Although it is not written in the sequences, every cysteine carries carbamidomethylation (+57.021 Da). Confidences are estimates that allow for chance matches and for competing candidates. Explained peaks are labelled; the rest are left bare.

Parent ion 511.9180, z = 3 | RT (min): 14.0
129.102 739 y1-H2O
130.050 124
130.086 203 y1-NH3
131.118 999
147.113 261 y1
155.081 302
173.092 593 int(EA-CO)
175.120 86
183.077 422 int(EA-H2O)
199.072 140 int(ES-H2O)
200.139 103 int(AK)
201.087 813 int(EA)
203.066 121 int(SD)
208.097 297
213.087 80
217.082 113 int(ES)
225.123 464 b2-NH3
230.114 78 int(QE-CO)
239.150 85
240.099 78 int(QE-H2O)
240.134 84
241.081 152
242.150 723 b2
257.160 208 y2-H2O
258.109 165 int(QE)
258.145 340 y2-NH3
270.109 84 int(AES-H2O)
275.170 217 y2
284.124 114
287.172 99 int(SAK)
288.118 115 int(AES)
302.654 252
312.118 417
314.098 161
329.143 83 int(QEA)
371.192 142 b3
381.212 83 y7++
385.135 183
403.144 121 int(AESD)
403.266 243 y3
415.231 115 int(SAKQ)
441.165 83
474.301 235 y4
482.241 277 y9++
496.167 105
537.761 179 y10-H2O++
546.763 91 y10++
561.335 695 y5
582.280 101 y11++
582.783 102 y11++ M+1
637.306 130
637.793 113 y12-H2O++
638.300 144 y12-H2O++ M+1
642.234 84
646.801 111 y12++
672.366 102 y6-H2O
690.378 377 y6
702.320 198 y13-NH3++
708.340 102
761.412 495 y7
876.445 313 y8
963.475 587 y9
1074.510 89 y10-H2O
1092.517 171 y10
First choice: LQEAESDAESAKQK (prob. 0.99)
Molecular formula: C62H104N18O27 | Precursor mass error: +0.2 ppm | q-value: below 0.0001 | Organism: Echinococcus multilocularis | Measured neutral mass: 1532.732 Da | Stretches of unproven order: L1-Q2

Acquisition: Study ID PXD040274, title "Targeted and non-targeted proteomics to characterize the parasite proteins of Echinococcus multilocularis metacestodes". Taxon: Echinococcus multilocularis. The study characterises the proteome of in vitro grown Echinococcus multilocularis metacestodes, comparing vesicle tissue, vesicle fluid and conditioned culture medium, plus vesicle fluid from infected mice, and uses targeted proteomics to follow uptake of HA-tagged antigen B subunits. Sample details: material: metacestode vesicle tissue; method: nanoLC C18, Q Exactive, data-dependent label-free. Protein cleavage by trypsin. Fragmentation was done with HCD.